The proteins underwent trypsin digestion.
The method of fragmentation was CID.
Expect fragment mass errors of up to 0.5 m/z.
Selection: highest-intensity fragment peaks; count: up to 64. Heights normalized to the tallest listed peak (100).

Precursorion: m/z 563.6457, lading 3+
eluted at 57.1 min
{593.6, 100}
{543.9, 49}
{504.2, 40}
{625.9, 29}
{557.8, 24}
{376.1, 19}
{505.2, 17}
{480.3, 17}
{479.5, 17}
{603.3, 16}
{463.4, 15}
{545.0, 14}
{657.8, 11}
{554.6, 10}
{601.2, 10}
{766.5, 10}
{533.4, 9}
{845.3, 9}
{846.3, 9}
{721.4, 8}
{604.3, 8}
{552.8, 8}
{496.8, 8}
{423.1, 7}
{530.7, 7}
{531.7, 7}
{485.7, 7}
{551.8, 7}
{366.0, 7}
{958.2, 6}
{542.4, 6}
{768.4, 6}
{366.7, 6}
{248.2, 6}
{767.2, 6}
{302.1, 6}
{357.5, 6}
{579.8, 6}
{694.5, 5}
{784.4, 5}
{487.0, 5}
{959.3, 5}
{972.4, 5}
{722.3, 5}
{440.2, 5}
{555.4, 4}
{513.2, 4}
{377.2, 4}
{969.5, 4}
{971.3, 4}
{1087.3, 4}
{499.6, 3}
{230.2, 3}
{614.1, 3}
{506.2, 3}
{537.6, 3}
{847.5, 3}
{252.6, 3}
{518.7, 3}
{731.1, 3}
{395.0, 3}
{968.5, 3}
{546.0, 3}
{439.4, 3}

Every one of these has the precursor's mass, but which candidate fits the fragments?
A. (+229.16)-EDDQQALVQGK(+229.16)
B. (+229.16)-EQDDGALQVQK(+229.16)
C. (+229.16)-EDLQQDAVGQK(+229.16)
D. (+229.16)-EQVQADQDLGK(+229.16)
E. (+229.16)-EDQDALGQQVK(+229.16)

Option B, (+229.16)-EQDDGALQVQK(+229.16). Counting the matched b and y ions gives 5 for A, 14 for B, 8 for C, 5 for D and 11 for E.

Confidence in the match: near certain, 99%
Annotation:
- b9^2, 593.6
- b8^2, 543.9
- y2, 504.2
- precursor-18^3, 557.8
- y1, 376.1
- y2 13C, 505.2
- b7^2, 479.5
- y3, 603.3
- b6, 845.3
- y3 13C, 604.3
- b7, 958.2
- b7 13C, 959.3
- y7, 972.4
- y1 13C, 377.2